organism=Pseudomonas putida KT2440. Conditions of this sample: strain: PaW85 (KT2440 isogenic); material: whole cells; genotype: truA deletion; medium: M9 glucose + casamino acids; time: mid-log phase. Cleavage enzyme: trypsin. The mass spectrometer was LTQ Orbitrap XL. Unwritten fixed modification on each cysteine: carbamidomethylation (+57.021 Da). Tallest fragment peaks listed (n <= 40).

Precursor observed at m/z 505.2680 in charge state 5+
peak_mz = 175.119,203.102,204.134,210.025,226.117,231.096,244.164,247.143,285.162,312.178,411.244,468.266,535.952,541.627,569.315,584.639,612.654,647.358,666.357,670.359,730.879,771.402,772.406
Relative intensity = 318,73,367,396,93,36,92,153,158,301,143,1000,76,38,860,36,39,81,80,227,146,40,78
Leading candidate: KYPQVLDRVHGVTEETTTGVHR (strong, 90%)
Mods: none
Monoisotopic mass: 2521.3037 Da
Precursor error: -0.0 ppm
Share of listed intensity explained: 70%
Bond coverage: 9 of 21
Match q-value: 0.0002
Organism: Pseudomonas putida
Measured neutral mass: 2521.304 Da
Order not fixed by the main ion series: K1-G11, V12-E14
Identified fragments:
y1	175.119
int TT	203.102
int PQ	226.117
int TE	231.096
y5++	285.162
y2	312.178
y3	411.244
y4	468.266
b14+++	541.627
y5	569.315
b15+++	584.639
b11++	647.358
y6	670.359
y7	771.402